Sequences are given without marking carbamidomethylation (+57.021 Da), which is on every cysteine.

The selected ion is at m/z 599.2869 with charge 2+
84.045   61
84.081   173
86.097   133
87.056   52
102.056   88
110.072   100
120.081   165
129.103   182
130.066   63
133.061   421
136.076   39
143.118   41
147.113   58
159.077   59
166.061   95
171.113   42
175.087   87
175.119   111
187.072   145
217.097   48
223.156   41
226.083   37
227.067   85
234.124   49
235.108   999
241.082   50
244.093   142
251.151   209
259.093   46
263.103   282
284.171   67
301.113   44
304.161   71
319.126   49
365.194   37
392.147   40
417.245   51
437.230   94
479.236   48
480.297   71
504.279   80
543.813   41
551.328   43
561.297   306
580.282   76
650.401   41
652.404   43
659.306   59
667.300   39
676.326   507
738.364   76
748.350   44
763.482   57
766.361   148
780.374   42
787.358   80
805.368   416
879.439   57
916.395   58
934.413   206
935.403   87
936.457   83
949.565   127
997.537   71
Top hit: VAGHNTWLGEN
Assignment confidence: confident, 99%
Mods: none
Protein match: Uncharacterized protein (BJF96_g9598, A0A2J8E272)
Protein positions: 60-70
Order not shown by the fragments: V1-A2, G3-H4
What each peak is:
84.045   61 [imm E-18]
84.081   173 [?]
86.097   133 [imm L/I]
87.056   52 [imm N]
102.056   88 [imm E]
110.072   100 [imm H]
120.081   165 [?]
129.103   182 [?]
130.066   63 [?]
133.061   421 [y1]
136.076   39 [?]
143.118   41 [a2]
147.113   58 [?]
159.077   59 [?]
166.061   95 [?]
171.113   42 [b2]
175.087   87 [?]
175.119   111 [?]
187.072   145 [?]
217.097   48 [?]
223.156   41 [?]
226.083   37 [?]
227.067   85 [?]
234.124   49 [?]
235.108   999 [?]
241.082   50 [?]
244.093   142 [y2-18]
251.151   209 [?]
259.093   46 [?]
263.103   282 [?]
284.171   67 [?]
301.113   44 [y3-18]
304.161   71 [?]
319.126   49 [y3]
365.194   37 [b4]
392.147   40 [?]
417.245   51 [?]
437.230   94 [?]
479.236   48 [b5]
480.297   71 [?]
504.279   80 [?]
543.813   41 [?]
551.328   43 [?]
561.297   306 [?]
580.282   76 [b6]
650.401   41 [?]
652.404   43 [?]
659.306   59 [?]
667.300   39 [?]
676.326   507 [?]
738.364   76 [a7]
748.350   44 [b7-18]
763.482   57 [?]
766.361   148 [b7]
780.374   42 [?]
787.358   80 [?]
805.368   416 [?]
879.439   57 [b8]
916.395   58 [?]
934.413   206 [?]
935.403   87 [?]
936.457   83 [b9]
949.565   127 [?]
997.537   71 [?]

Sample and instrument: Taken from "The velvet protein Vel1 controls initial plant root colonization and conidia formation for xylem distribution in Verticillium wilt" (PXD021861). Organism of origin: Verticillium dahliae JR2. Conditions of this sample: strain: JR2; material: mycelium; medium: potato dextrose medium; time: 72 h growth; extract: GFP-Trap affinity pull-down. Peptides were generated by digestion with trypsin. What were the spectra measured on? Q Exactive HF. The software merged each recognised isotope cluster into one peak at charge 1.